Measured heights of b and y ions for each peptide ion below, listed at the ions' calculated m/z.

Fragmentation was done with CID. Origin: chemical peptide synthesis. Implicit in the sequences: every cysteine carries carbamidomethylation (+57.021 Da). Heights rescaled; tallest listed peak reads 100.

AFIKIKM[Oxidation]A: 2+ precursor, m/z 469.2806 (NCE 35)
219.113 31 b(2)
237.090 15 y(2)
287.192 4 b(5)^2+
303.686 6 y(5)^2+
332.197 10 b(3)
351.239 3 b(6)^2+
360.228 35 y(6)^2+
365.185 11 y(3)
424.757 74 b(7)^2+
433.762 47 y(7)^2+
460.292 100 b(4)
478.269 15 y(4)
573.376 17 b(5)
606.364 35 y(5)
701.471 30 b(6)
719.448 44 y(6)

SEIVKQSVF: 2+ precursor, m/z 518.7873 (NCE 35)
166.086 34 y(1)
217.082 22 b(2)
265.155 4 y(2)
330.166 18 b(3)
352.187 1 y(3)
386.714 3 b(7)^2+
410.750 14 y(7)^2+
429.234 21 b(4)
436.248 44 b(8)^2+
480.245 4 y(4)
557.329 2 b(5)
608.340 23 y(5)
685.388 3 b(6)
707.409 28 y(6)
772.420 9 b(7)
820.493 29 y(7)
871.488 100 b(8)

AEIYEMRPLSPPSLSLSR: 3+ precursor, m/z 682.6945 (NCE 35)
201.087 4 b(2)
314.171 8 b(3)
380.222 4 y(7)^2+
428.748 67 y(8)^2+
447.213 6 b(7)^2+
462.267 5 y(4)
472.264 8 y(9)^2+
477.234 4 b(4)
495.739 1 b(8)^2+
528.806 1 y(10)^2+
552.281 6 b(9)^2+
575.351 5 y(5)
577.332 27 y(11)^2+
595.797 12 b(10)^2+
606.277 8 b(5)
644.324 8 b(11)^2+
655.383 20 y(12)^2+
662.383 6 y(6)
692.850 3 b(12)^2+
720.903 33 y(13)^2+
736.366 2 b(13)^2+
737.317 6 b(6)
759.436 13 y(7)
785.424 42 y(14)^2+
792.908 2 b(14)^2+
836.424 2 b(15)^2+
856.489 14 y(8)
866.956 100 y(15)^2+
893.419 17 b(7)
923.498 65 y(16)^2+
936.482 5 b(17)^2+
943.521 5 y(9)
990.471 3 b(8)
1103.555 4 b(9)
1153.658 4 y(11)
1190.587 23 b(10)

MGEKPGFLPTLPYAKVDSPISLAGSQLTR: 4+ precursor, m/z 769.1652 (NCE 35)
276.167 8 y(2)
318.112 2 b(3)
389.251 4 y(3)
423.246 2 y(8)^2+
430.720 4 b(8)^2+
446.207 2 b(4)
466.762 3 y(9)^2+
517.309 9 y(4)
529.771 3 b(10)^2+
543.260 3 b(5)
544.294 1 b(15)^3+
577.316 21 b(16)^3+
586.313 25 b(11)^2+
604.341 18 y(5)
615.346 1 y(12)^2+
634.839 4 b(12)^2+
644.669 5 b(18)^3+
661.363 100 y(6)
677.020 6 b(19)^3+
706.392 3 y(20)^3+
714.715 6 b(20)^3+
716.371 4 b(13)^2+
722.394 2 y(14)^2+
732.400 42 y(7)
738.742 20 y(21)^3+
743.726 16 b(21)^3+
747.349 6 b(7)
751.889 5 b(14)^2+
776.437 3 y(22)^3+
781.420 7 b(22)^3+
786.441 2 y(15)^2+
805.099 51 b(23)^3+
815.937 2 b(15)^2+
821.960 2 y(16)^2+
824.107 17 b(24)^3+
825.460 3 y(23)^3+
844.467 3 y(24)^3+
845.484 5 y(8)
853.117 13 b(25)^3+
860.433 11 b(8)
865.471 2 b(16)^2+
876.818 2 y(25)^3+
895.803 5 b(26)^3+
903.491 2 y(17)^2+
919.516 1 y(26)^3+
922.984 11 b(17)^2+
932.516 10 y(9)
933.498 62 b(27)^3+
952.018 26 y(18)^2+
957.486 6 b(9)
962.531 5 y(27)^3+
966.500 16 b(18)^2+
1008.560 1 y(19)^2+
1015.027 3 b(19)^2+
1058.534 6 b(10)
1059.084 3 y(20)^2+
1071.569 19 b(20)^2+
1107.610 12 y(21)^2+
1115.085 13 b(21)^2+
1142.653 2 y(11)
1171.618 17 b(11)
1207.145 1 b(23)^2+
1235.656 2 b(24)^2+

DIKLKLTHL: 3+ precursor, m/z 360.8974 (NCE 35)
132.102 10 y(1)
229.118 10 b(2)
242.150 30 y(4)^2+
269.161 5 y(2)
299.700 3 b(5)^2+
306.197 3 y(5)^2+
370.208 30 y(3)
426.787 100 y(7)^2+
470.297 8 b(4)
475.295 55 b(8)^2+
483.293 38 y(4)
598.392 5 b(5)
724.472 3 y(6)

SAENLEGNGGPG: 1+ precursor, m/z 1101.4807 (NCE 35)
458.199 27 y(6)
515.246 9 b(5)
587.242 31 y(7)
644.289 25 b(6)
700.326 16 y(8)
701.310 9 b(7)
814.369 18 y(9)
815.353 31 b(8)
872.374 48 b(9)
929.396 100 b(10)
943.412 16 y(10)
1026.449 4 b(11)

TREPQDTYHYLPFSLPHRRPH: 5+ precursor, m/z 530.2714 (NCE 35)
242.629 4 b(4)^2+
258.156 4 b(2)
267.153 4 y(6)^3+
306.659 24 b(5)^2+
333.858 2 y(8)^3+
364.172 11 b(6)^2+
382.881 4 y(9)^3+
387.199 13 b(3)
400.225 43 y(6)^2+
409.231 4 y(3)
414.696 4 b(7)^2+
415.232 98 y(10)^3+
431.195 20 b(10)^3+
456.767 11 y(7)^2+
468.890 15 b(11)^3+
484.251 9 b(4)
496.228 2 b(8)^2+
500.283 72 y(8)^2+
501.241 30 b(12)^3+
552.967 4 y(13)^3+
564.757 11 b(9)^2+
565.332 2 y(4)
573.818 22 y(9)^2+
579.274 4 b(14)^3+
607.322 20 y(14)^3+
612.310 4 b(5)
616.969 2 b(15)^3+
622.344 80 y(10)^2+
641.004 33 y(15)^3+
646.289 43 b(10)^2+
678.886 70 y(11)^2+
695.006 13 b(17)^3+
702.831 100 b(11)^2+
722.033 7 y(17)^3+
727.337 2 b(6)
751.357 2 b(12)^2+
760.418 2 y(12)^2+
824.891 7 b(13)^2+
868.407 9 b(14)^2+

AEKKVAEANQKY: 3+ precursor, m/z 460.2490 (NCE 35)
155.592 5 y(2)^2+
165.095 8 b(3)^2+
182.081 23 y(1)
201.087 15 b(2)
276.642 1 y(4)^2+
278.676 2 b(5)^2+
310.176 7 y(2)
312.161 2 y(5)^2+
314.195 7 b(6)^2+
329.182 2 b(3)
376.682 2 y(6)^2+
378.716 4 b(7)^2+
412.201 2 y(7)^2+
414.235 8 b(8)^2+
438.235 4 y(3)
471.256 9 b(9)^2+
525.783 15 y(9)^2+
535.285 17 b(10)^2+
552.278 15 y(4)
556.345 17 b(5)
589.830 100 y(10)^2+
599.333 49 b(11)^2+
623.315 20 y(5)
627.382 15 b(6)
654.351 8 y(11)^2+
752.357 6 y(6)
756.425 6 b(7)
823.394 4 y(7)
827.462 3 b(8)
922.463 2 y(8)
941.505 2 b(9)
1069.564 3 b(10)

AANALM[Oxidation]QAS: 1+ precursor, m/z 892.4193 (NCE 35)
441.246 3 b(5)
452.181 11 y(4)
565.265 4 y(5)
588.281 16 b(6)
636.302 4 y(6)
716.340 27 b(7)
750.345 10 y(7)
787.377 100 b(8)
821.382 1 y(8)

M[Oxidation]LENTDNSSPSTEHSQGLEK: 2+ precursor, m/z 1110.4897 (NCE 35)
389.239 2 y(3)
390.169 7 b(3)
446.261 11 y(4)
504.212 4 b(4)
558.270 2 y(10)^2+
574.320 6 y(5)
605.260 6 b(5)
606.796 1 y(11)^2+
661.352 24 y(6)
720.287 16 b(6)
750.850 3 y(14)^2+
780.318 5 b(14)^2+
798.410 32 y(7)
808.363 1 y(15)^2+
823.834 2 b(15)^2+
834.330 5 b(7)
858.887 3 y(16)^2+
887.863 3 b(16)^2+
915.909 24 y(17)^2+
921.362 7 b(8)
927.453 19 y(8)
972.916 12 b(18)^2+
980.430 20 y(18)^2+
1008.394 9 b(9)
1028.501 20 y(9)
1036.972 2 y(19)^2+
1037.437 14 b(19)^2+
1115.533 1 y(10)
1212.585 100 y(11)
1293.526 2 b(12)
1299.618 28 y(12)
1386.650 20 y(13)
1422.569 3 b(13)
1500.693 42 y(14)
1559.628 13 b(14)
1615.719 9 y(15)
1646.660 3 b(15)
1716.767 6 y(16)
1774.719 5 b(16)
1830.810 5 y(17)
1831.740 5 b(17)
1944.824 3 b(18)

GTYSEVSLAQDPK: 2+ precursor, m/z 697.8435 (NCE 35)
244.166 33 y(2)
322.140 4 b(3)
359.193 31 y(3)
409.172 4 b(4)
487.251 40 y(4)
493.761 2 y(9)^2+
537.277 2 y(10)^2+
538.214 12 b(5)
558.288 80 y(5)
618.809 56 y(11)^2+
637.283 40 b(6)
669.333 2 y(12)^2+
671.372 36 y(6)
724.315 12 b(7)
758.404 100 y(7)
837.399 27 b(8)
857.473 55 y(8)
908.436 29 b(9)
986.515 13 y(9)
1036.495 48 b(10)
1073.547 13 y(10)
1151.521 38 b(11)
1236.611 1 y(11)
1248.574 1 b(12)

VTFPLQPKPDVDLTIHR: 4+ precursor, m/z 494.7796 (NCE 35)
201.123 5 b(2)
320.200 2 y(5)^2+
445.245 8 b(4)
526.310 1 y(4)
543.642 34 y(14)^3+
592.665 100 y(15)^3+
626.348 20 y(16)^3+
645.862 2 y(11)^2+
669.359 2 b(12)^2+
814.960 2 y(14)^2+